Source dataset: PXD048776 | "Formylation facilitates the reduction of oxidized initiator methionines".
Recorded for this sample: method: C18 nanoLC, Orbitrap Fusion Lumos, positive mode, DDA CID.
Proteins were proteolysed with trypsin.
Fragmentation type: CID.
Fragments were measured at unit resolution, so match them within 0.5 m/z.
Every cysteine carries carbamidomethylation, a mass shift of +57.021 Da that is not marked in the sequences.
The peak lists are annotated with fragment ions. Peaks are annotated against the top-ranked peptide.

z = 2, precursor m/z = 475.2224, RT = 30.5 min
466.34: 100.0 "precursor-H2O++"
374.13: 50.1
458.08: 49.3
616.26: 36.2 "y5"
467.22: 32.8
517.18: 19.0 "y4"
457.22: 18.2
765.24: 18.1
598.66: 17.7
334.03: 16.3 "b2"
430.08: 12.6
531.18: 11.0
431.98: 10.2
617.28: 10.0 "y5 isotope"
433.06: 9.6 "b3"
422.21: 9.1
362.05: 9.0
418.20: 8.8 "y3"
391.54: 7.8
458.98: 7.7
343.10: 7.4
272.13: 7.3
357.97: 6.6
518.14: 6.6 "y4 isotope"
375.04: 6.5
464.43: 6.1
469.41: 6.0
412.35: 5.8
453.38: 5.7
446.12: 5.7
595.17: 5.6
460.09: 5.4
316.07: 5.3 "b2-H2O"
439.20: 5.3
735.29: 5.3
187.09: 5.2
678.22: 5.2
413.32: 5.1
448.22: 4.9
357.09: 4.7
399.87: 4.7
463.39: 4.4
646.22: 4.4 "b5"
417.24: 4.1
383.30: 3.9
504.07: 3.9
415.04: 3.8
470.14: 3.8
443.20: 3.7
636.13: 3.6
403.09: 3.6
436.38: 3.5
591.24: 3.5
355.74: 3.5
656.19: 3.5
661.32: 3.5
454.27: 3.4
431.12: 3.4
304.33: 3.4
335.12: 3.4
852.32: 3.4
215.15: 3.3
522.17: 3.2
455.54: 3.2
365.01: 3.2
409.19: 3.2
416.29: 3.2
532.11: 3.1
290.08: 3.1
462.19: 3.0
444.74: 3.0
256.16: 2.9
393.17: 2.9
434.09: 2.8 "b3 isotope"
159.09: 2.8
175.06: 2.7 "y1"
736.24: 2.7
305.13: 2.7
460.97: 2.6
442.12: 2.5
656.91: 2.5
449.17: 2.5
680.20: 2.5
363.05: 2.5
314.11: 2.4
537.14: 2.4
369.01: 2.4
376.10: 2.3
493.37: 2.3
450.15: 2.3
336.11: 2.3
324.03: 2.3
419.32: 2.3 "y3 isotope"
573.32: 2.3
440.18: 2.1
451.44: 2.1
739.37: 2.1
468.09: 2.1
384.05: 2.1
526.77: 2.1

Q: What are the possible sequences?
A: DW(diox)VVNER
Probability correct: 0.90

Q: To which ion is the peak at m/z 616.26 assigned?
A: The m/z 616.26 peak is y5, meaning the last 5 residues (VVNER), charge 1+.

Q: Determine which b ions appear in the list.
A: b2, b3 and b5.

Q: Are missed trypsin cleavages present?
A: Zero.